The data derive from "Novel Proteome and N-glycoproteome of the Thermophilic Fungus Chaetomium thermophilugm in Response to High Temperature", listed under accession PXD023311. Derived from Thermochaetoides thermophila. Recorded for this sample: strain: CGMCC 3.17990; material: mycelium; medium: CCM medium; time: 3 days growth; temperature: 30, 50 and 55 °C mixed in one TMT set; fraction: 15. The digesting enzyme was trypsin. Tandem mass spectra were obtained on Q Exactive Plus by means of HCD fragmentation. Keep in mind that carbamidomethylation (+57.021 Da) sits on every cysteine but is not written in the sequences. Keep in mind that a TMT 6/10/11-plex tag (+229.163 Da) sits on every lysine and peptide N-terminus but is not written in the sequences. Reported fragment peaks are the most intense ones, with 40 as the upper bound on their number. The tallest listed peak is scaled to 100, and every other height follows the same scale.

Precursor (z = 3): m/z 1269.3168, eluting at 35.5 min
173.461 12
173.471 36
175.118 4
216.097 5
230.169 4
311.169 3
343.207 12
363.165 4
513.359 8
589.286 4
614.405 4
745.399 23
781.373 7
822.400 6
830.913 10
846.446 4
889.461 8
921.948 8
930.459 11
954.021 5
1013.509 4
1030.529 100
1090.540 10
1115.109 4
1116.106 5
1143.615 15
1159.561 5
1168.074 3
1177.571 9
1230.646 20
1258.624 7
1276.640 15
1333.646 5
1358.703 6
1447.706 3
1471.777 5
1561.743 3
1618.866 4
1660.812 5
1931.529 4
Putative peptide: VAITCDSNSVGNNVQALSQFLQSLPSTPASFPAR
ID confidence: confident, 99%
PTMs: only the fixed ones
Formula: C162[13C]4H266N45[15N]O54S
Precursor error: -0.6 ppm
Intensity explained: 70%
Bonds covered: 19 of 33
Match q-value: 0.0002
Protein: Presequence protease, mitochondrial (CTHT_0066280, G0SGG8)
Species: Chaetomium thermophilum
Order not fixed by the main ion series: V1-I3, C5-D6, S7-N8, G11-N12, Q15-Q19, P25-S26, P28-F31, P32-A33
Peak assignments: 175.118 [y1]; 343.207 [y3]; 745.399 [y7]; 846.446 [y8]; 1030.529 [y10]; 1143.615 [y11]; 1230.646 [y12]; 1358.703 [y13]; 1471.777 [y14]; 1618.866 [y15]; 513.359 [b3]; 614.405 [b4]; 889.461 [b6]; 1090.540 [b8]; 1177.571 [b9]; 1276.640 [b10]; 1447.706 [b12]; 1561.743 [b13]; 1660.812 [b14]; 1013.509 [y10-NH3]; 1159.561 [b9-H2O]; 1258.624 [b10-H2O]; 216.097 [int SQ]; 363.165 [int SQF]; 230.169 [whole tag]